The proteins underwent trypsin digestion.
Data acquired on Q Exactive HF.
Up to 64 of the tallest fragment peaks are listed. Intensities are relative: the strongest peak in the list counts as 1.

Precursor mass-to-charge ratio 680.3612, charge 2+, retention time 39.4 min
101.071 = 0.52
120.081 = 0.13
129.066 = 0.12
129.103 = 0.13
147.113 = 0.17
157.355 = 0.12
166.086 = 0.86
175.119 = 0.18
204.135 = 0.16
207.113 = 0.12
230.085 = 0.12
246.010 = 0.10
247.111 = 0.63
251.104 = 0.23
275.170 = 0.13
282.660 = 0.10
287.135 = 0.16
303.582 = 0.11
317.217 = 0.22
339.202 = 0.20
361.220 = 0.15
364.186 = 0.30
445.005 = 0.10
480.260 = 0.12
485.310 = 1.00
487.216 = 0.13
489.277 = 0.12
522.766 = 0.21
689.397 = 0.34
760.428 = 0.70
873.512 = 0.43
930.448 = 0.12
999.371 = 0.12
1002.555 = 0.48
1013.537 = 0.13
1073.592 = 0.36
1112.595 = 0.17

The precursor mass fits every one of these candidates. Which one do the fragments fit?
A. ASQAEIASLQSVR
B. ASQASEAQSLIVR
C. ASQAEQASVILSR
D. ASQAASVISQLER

A.

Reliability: high, 90%
Assignments: 101.071: imm. Q, 175.119: y1, 287.135: b3, 361.220: y3, 487.216: b5, 489.277: y4, 689.397: y6, 760.428: y7, 873.512: y8, 1002.555: y9, 1073.592: y10